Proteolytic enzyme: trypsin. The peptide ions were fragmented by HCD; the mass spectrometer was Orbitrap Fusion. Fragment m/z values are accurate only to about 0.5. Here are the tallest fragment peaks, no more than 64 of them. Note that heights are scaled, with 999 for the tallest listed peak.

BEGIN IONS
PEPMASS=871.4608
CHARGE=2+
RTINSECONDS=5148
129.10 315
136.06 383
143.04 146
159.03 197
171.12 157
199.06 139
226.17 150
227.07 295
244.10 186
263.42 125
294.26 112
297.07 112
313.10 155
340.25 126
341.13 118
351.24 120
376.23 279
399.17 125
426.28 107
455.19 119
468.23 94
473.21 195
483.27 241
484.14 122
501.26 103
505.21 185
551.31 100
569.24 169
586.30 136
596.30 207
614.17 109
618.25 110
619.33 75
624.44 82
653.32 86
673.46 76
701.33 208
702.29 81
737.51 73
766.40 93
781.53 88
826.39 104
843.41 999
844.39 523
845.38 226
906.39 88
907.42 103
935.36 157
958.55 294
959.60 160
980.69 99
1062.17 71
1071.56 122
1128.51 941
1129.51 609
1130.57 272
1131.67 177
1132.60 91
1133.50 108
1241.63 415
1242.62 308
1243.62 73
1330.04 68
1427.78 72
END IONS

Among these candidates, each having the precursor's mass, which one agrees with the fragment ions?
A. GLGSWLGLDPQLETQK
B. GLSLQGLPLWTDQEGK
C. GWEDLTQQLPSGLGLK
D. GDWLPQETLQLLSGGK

A, GLGSWLGLDPQLETQK.

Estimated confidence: very strong
Ions assigned: y1-H2O (129.10); a2 (143.04); immonium W (159.03); b2 (171.12); b4-H2O (297.07); y3 (376.23); a5 (473.21); b5-H2O (483.27); b5 (501.26); y4 (505.21); a6 (586.30); b6-H2O (596.30); b6 (614.17); y5 (618.25); b7-H2O (653.32); b8-H2O (766.40); y7-NH3 (826.39); y7 (843.41); y7+i (844.39); y8 (958.55); y8+i (959.60); y9 (1071.56); y10 (1128.51); y10+i (1129.51); y11 (1241.63); y11+i (1242.62); y12 (1427.78)